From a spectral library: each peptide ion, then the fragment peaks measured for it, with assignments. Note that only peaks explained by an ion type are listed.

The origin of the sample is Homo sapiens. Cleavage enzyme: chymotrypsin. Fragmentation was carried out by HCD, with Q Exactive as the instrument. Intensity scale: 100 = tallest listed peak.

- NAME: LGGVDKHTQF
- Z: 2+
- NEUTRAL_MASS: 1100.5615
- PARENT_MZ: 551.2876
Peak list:
988.486  41 y(9); 775.380  37 y(6); 689.373  28 b(7)-H2O; 542.780  49 precursor-NH3(2+); 532.248  25 y(4);
494.745  70 y(9)(2+); 468.749  35 b(9)(2+); 466.237  28 y(8)(2+); 459.744  23 b(9)-H2O(2+); 276.134  31 y(2)-H2O;
228.134  38 b(3); 200.139  22 a(3); 171.113  41 b(2); 166.086  85 y(1); 120.081  100 F immonium
Estimated probability: 99%

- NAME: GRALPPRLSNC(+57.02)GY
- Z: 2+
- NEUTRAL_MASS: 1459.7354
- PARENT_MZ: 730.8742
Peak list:
1247.619  52 y(11); 1176.580  23 y(10); 1063.496  100 y(9); 1045.593  10 b(10)-NH3; 966.440  11 y(8);
844.519  9 b(8)-NH3; 722.364  49 precursor-NH3(2+); 721.870  35 precursor-H2O(2+); 702.353  7 y(12)(2+); 640.333  16 b(12)(2+);
631.826  7 b(12)-NH3(2+); 532.247  22 y(9)(2+); 531.812  8 b(10)(2+); 399.133  11 y(3); 398.250  49 b(4);
381.223  7 b(4)-NH3; 374.731  7 b(7)(2+); 370.255  11 a(4); 285.166  14 b(3); 268.141  50 b(3)-NH3;
257.170  9 a(3); 214.130  33 b(2); 197.103  35 b(2)-NH3; 182.081  17 y(1); 136.076  15 Y immonium;
133.043  7 C(cam) immonium
Estimated probability: 99%

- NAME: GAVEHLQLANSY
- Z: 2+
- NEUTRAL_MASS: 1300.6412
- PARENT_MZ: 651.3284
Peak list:
1033.542  37 b(10); 919.500  80 b(9); 848.462  77 b(8); 735.378  86 b(7); 607.320  60 b(6);
494.236  35 b(5); 269.113  89 y(2); 182.081  100 y(1); 136.076  60 Y immonium
Estimated probability: 99%

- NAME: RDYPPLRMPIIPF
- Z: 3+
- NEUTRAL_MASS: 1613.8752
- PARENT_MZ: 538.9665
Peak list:
1239.666  1 b(10); 1012.498  3 b(8)-NH3; 676.878  50 b(11)(2+); 668.370  2 b(11)-NH3(2+); 620.338  60 b(10)(2+);
611.828  2 b(10)-NH3(2+); 563.794  5 b(9)(2+); 555.284  2 b(9)-NH3(2+); 515.268  6 b(8)(2+); 506.755  2 b(8)-NH3(2+);
449.748  6 b(7)(2+); 441.237  2 b(7)-NH3(2+); 435.198  4 b(3); 272.135  8 b(2); 263.139  100 y(2);
211.144  2 internal-PL; 183.149  2 internal-PL-CO; 166.086  3 y(1); 120.081  4 F immonium
Estimated probability: 99%